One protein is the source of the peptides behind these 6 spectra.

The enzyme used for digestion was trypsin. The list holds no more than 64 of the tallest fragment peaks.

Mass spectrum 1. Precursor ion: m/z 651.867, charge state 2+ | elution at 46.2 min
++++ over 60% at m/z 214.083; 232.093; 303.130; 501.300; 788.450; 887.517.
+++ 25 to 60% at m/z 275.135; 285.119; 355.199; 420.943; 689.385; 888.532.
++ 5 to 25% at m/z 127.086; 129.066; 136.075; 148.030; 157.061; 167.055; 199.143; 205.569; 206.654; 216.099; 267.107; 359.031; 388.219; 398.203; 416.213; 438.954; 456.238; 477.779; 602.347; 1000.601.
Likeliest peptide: SSGAIVVSTPSAVK, 99%
Peak labels:
y5	501.300
y6	602.347
y7	689.385
y8	788.450
y9	887.517
y10	1000.601
b3	232.093
b4	303.130
b5	416.213
b2-H2O	157.061
b3-H2O	214.083
b4-H2O	285.119
b5-H2O	398.203
a4	275.135
a5	388.219
internal GA	129.066
internal VV	199.143
internal SGA	216.099
internal PSAV	355.199

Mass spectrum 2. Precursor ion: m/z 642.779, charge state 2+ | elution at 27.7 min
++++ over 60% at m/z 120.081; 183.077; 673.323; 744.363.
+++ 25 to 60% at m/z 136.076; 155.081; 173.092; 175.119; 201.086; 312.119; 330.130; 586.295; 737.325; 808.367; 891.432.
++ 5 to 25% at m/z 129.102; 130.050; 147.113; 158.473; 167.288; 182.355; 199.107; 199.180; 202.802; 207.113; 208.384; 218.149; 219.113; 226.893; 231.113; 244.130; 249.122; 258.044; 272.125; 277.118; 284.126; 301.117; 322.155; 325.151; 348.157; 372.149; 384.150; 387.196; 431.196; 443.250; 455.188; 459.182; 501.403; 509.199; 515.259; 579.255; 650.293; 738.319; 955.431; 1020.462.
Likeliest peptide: EAEFASAQEM[Oxidation]R, 99%
Peak labels:
y1	175.119
y2	322.155
y4	579.255
y5	650.293
y6	737.325
y7	808.367
y8	955.431
b2	201.086
b3	330.130
y3-CH4SO	387.196
y4-CH4SO	515.259
y5-CH4SO	586.295
y6-CH4SO	673.323
y7-CH4SO	744.363
y8-CH4SO	891.432
b2-H2O	183.077
b3-H2O	312.119
a2	173.092
internal FA	219.113
internal EF-CO	249.122
internal EF	277.118
internal AEF	348.157
imm. F	120.081

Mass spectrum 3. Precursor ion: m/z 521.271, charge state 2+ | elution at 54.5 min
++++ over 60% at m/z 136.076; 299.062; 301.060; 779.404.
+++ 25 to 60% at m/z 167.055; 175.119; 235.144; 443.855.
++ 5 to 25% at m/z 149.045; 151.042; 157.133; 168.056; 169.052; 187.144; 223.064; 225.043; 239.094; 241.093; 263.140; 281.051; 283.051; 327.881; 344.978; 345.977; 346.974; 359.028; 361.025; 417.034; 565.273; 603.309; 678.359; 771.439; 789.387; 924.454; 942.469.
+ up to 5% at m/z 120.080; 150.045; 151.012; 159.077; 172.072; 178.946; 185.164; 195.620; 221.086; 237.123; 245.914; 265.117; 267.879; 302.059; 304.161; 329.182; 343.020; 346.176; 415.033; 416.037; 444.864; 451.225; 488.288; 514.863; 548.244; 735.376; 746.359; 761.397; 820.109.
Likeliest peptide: VYTLNFER, 99%
Peak labels:
y1	175.119
y2	304.161
y4	565.273
y5	678.359
y6	779.404
y7	942.469
b2	263.140
y4-NH3	548.244
y6-H2O	761.397
y7-H2O	924.454
b3-H2O	346.176
a2	235.144
internal YT-CO	237.123
internal YT	265.117
internal TLN	329.182
imm. F	120.080
imm. Y	136.076

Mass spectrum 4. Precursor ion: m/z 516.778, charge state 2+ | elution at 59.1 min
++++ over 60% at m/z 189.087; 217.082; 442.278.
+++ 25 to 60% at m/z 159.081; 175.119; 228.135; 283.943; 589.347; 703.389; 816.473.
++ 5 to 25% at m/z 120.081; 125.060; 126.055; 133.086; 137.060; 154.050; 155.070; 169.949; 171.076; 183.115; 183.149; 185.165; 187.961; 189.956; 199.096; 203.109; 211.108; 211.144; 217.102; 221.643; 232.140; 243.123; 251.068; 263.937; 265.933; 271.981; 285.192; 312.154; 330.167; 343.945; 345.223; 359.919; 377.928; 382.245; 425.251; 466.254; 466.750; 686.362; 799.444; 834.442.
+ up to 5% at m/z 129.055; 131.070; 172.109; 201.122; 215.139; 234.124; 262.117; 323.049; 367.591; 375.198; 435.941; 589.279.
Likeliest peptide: SELNFPIGR, 99%
Peak labels:
y1	175.119
y2	232.140
y3	345.223
y4	442.278
y4^2	221.643
y5	589.347
y6	703.389
y7	816.473
b2	217.082
b3	330.167
y4-NH3	425.251
y6-NH3	686.362
y7-NH3	799.444
b3-H2O	312.154
a2	189.087
internal PI-CO	183.149
internal PI	211.144
internal LN	228.135
internal NF-CO	234.124
internal NF	262.117
imm. F	120.081

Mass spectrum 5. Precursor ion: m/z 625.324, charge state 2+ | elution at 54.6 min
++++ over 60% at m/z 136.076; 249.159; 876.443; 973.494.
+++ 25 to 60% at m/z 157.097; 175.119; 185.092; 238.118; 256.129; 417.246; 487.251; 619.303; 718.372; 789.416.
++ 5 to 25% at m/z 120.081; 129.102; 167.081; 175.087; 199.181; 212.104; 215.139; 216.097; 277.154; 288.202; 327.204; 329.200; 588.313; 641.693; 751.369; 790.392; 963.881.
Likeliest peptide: YIPSAVSDELR, 99%
Peak labels:
y1	175.119
y2	288.202
y3	417.246
y5	619.303
y7	789.416
y8	876.443
y9	973.494
y9^2	487.251
b2	277.154
b7	718.372
a2	249.159
internal PS-CO	157.097
internal PS-H2O	167.081
internal PS	185.092
internal PSA-H2O	238.118
internal PSA	256.129
imm. Y	136.076

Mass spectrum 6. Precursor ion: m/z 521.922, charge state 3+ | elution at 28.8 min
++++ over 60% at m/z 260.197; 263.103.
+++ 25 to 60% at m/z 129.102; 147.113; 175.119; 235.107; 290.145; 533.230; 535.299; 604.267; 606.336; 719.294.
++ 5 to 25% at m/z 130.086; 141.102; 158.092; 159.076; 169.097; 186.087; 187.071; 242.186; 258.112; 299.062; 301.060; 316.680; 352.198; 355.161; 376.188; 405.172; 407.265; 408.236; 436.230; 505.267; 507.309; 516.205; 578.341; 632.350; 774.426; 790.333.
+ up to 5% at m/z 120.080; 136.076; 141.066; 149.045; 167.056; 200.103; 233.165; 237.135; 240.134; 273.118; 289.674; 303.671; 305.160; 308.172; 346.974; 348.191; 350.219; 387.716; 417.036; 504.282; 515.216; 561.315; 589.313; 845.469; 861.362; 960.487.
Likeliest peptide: ANLHVAPAADAQDDR, 99%
Peak labels:
y1	175.119
y2	290.145
y3	405.172
y4	533.230
y5	604.267
y6	719.294
y7	790.333
y8	861.362
b2	186.087
b4	436.230
b5	535.299
b6	606.336
b6^2	303.671
b7^2	352.198
b8	774.426
b8^2	387.716
b9	845.469
b10	960.487
y2-NH3	273.118
y4-H2O	515.216
y4-NH3	516.205
y4-H2O^2	258.112
b6-NH3	589.313
a2	158.092
a4	408.236
a6	578.341
internal AP-CO	141.102
internal AD-CO	159.076
internal AP	169.097
internal AD	187.071
internal AQ	200.103
internal HV	237.135
internal APA	240.134
internal HVA	308.172
internal LHV	350.219
internal PAAD	355.161

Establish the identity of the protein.
ubiquitinyl hydrolase 1 (PTSG_07883, F2UGL5, Salpingoeca rosetta).